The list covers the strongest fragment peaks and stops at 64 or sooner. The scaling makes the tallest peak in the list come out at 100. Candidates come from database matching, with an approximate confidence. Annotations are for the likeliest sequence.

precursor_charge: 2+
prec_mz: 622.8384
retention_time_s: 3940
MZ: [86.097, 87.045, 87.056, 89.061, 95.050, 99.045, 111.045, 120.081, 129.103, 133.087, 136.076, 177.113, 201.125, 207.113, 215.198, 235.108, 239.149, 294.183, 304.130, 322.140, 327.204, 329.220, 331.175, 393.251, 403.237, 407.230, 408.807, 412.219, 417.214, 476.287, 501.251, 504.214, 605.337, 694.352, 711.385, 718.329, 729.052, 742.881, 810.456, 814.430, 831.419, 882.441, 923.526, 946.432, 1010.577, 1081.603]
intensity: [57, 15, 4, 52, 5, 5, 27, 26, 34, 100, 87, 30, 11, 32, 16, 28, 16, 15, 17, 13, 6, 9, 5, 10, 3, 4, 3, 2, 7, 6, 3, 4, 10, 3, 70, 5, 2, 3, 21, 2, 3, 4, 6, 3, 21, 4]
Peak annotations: 501.25 is y3, 711.39 is y5, 810.46 is y6, 923.53 is y7, 1010.58 is y8, 1081.60 is y9, 235.11 is b2, 322.14 is b3, 694.35 is y5-NH3, 304.13 is b3-H2O, 417.21 is b4-H2O, 207.11 is a2, 201.13 is internal SI, 86.10 is imm. L/I, 136.08 is imm. Y
Rank 1: YASIVPLYYR
Probability correct: 0.99
Formula: C61H89N13O15
Precursor mass error: +1.7 ppm
Intensity explained: 47%
Bond coverage: 6 of 9
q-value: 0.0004
Order not fixed by the main ion series: P6-L7, Y8-R10

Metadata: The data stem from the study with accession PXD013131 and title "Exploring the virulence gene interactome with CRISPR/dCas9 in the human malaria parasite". The sample comes from Plasmodium falciparum 3D7. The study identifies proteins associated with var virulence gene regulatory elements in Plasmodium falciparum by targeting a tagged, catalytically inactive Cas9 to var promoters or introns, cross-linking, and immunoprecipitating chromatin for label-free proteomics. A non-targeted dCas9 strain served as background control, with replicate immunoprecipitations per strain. Sample details: strain: 3D7. Protein cleavage by trypsin. Which instrument and fragmentation? Q Exactive HF-X and HCD.